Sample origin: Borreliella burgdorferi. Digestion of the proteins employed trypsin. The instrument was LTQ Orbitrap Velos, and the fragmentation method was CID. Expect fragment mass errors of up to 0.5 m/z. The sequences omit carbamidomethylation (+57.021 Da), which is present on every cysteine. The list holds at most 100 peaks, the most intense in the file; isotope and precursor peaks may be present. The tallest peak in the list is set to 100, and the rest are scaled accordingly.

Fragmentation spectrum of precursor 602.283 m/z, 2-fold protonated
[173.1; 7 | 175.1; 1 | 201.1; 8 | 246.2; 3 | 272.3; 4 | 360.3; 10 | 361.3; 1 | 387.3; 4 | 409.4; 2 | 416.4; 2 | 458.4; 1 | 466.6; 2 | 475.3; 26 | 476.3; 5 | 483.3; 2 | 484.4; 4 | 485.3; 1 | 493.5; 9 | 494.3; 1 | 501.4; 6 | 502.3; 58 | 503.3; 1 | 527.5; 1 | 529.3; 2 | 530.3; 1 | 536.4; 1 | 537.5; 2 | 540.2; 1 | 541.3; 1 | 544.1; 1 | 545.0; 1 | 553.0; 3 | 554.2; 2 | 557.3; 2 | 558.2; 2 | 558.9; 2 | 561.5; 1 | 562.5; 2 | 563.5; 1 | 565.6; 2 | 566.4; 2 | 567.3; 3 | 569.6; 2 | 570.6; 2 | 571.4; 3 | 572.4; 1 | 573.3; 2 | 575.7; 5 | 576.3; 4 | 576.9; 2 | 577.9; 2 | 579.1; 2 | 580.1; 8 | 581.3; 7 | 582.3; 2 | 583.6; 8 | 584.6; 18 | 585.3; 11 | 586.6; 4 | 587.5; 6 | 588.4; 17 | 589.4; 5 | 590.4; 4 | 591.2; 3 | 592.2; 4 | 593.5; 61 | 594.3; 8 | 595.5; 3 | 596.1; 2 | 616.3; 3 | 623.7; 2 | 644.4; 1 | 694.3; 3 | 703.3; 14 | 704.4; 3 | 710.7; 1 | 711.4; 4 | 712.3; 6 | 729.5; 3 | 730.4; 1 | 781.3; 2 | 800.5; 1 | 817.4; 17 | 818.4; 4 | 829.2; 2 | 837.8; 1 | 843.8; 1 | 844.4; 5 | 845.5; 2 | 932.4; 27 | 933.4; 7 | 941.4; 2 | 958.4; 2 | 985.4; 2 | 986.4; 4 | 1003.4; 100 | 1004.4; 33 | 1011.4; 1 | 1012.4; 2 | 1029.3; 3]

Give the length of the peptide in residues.
The peptide is 11 residues long.

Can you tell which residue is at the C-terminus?
Arginine, i.e. R.

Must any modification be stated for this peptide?
Nope.

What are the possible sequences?
#1 SIADNDLDNAR 0.99

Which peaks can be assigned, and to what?
173.1,a2
201.1,b2
246.2,y2
272.3,b3
360.3,y3
361.3,y3 isotope
387.3,b4
475.3,y4
476.3,y4 isotope
493.5,y9-H2O^2+
502.3,y9^2+
571.4,y5-NH3
572.4,y5-NH3 isotope
588.4,y5
589.4,y5 isotope
593.5,precursor-H2O^2+
616.3,b6
703.3,y6
704.4,y6 isotope
711.4,b7-H2O
712.3,b7-NH3
729.5,b7
730.4,b7 isotope
817.4,y7
818.4,y7 isotope
844.4,b8
845.5,b8 isotope
932.4,y8
933.4,y8 isotope
941.4,b9-NH3
958.4,b9
985.4,y9-H2O
986.4,y9-NH3
1003.4,y9
1004.4,y9 isotope
1012.4,b10-NH3

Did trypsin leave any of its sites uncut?
None.

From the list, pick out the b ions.
b2, b3, b4, b6, b7, b8 and b9.

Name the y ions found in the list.
y2, y3, y4, y5, y6, y7, y8 and y9.

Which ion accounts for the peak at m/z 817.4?
Identity of m/z 817.4: y7 - the last 7 residues (NDLDNAR), charge 1+.